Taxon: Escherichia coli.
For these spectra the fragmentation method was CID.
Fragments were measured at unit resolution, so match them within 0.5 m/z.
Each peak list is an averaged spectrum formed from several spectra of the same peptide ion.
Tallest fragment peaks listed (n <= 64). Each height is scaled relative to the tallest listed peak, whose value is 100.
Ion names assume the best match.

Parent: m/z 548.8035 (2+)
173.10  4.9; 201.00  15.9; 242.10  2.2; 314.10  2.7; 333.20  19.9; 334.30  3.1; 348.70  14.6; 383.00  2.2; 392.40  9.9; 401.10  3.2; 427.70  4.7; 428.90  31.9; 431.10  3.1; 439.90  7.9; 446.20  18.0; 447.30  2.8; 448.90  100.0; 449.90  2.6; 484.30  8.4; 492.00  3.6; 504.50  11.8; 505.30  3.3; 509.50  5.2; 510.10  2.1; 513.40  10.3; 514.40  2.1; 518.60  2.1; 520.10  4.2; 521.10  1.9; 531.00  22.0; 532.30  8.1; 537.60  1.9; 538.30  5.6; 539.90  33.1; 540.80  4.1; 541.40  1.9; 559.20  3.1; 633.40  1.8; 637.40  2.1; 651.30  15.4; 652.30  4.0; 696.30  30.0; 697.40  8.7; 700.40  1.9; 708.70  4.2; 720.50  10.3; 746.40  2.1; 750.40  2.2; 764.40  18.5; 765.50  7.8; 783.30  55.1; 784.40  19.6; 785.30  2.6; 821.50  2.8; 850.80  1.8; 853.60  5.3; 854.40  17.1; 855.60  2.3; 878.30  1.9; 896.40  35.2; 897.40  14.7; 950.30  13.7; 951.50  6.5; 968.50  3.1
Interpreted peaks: 173.10 a2, 201.00 b2, 314.10 b3, 333.20 y3, 348.70 y6²⁺, 392.40 y7²⁺, 401.10 b4, 446.20 y4, 447.30 y4 isotope, 448.90 y8²⁺, 513.40 y9²⁺, 520.10 b5-H2O, 521.10 b5-H2O isotope, 538.30 b5, 539.90 precursor-H2O²⁺, 559.20 y5, 651.30 b6, 652.30 b6 isotope, 696.30 y6, 697.40 y6 isotope, 746.40 b7-H2O, 764.40 b7, 765.50 b7 isotope, 783.30 y7, 784.40 y7 isotope, 821.50 b8, 896.40 y8, 897.40 y8 isotope, 950.30 b9
Plausible peptides: {"AELSHLLGEK": "high"}
PTMs: none
Formula: C48H81N13O16
Theoretical neutral mass: 1095.5924 Da
Bonds covered: 9 of 9
Species: Escherichia coli